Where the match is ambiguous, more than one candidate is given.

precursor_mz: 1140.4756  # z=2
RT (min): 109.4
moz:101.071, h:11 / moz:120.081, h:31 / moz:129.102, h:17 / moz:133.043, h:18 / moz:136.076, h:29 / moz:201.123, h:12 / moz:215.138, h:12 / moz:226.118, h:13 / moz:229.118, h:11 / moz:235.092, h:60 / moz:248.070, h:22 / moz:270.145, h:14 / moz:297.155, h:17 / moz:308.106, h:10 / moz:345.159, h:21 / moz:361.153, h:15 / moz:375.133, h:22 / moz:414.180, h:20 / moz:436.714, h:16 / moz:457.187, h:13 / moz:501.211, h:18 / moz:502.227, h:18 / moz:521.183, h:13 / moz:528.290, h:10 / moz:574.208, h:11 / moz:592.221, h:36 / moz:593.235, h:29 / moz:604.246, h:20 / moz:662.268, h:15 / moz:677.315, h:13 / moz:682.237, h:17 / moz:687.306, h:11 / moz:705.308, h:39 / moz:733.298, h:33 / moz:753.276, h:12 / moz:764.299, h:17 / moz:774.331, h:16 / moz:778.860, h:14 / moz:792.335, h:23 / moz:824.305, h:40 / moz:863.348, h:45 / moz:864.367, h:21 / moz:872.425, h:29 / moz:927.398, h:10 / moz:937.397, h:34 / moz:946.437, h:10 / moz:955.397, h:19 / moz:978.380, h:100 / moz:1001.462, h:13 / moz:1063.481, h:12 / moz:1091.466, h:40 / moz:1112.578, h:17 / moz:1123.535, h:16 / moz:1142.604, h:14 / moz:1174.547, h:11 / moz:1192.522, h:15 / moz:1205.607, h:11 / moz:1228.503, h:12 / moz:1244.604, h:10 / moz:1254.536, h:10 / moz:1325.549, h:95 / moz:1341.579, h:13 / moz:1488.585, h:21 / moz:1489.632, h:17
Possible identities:
1) SC[+57.0215]IC[+57.0215]ALSYPAQC[+57.0215]FC[+57.0215]VDITD (prob. 99%)
Monoisotopic mass: 2278.9367 Da
Mass error: -0.0 ppm
Intensity explained: 40%
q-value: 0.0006
Specificity: one end was not made by the enzyme
Order taken from the database: S1-C2, A10-I17, T18-D19
Fragment assignments:
y11 1325.549
y2 235.092
b6 705.308
b5 592.221
b8-H2O 937.397
Imm-F 120.081
Imm-Y 136.076
b7 792.335
C[+57.0215]VD internal 375.133
b2 248.070
IC[+57.0215]A internal 345.159
b8 955.397
Imm-C(cam) 133.043
PAQ internal 297.155
b7-H2O 774.331
b3 361.153
PAQC[+57.0215] internal 457.187
b4 521.183
y10 1228.503
Imm-Q 101.071
b5-H2O 574.208

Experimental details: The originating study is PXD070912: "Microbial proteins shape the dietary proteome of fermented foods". Proteolysis: trypsin. Data were collected with HCD fragmentation on Orbitrap Exploris 480.